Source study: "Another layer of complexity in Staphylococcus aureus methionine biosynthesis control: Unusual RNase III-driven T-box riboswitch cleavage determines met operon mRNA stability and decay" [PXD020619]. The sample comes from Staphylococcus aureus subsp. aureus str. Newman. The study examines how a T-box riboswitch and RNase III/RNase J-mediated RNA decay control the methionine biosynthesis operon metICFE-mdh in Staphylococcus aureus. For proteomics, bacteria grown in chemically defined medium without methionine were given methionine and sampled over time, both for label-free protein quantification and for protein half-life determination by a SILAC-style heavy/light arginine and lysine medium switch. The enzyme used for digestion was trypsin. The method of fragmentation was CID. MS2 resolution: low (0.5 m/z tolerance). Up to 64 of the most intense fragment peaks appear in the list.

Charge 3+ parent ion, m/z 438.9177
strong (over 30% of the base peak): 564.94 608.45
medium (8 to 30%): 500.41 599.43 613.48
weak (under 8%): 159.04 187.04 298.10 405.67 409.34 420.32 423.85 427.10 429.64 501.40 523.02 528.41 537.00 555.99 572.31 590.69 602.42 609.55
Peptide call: VSEGQLVEAVRK (0.90)
Precursor error: +0.7 ppm | Explained intensity: 83% | Bond coverage: 4 of 11 | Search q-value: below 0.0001 | Protein's organism: Staphylococcus aureus | Neutral mass: 1313.731 Da | Stretches of unproven order: G4-V7, E8-K12
Fragment matches:
602.42: y5+
500.41: y9++
564.94: y10++
608.45: y11++
187.04: b2+
555.99: y10-H2O++
599.43: y11-H2O++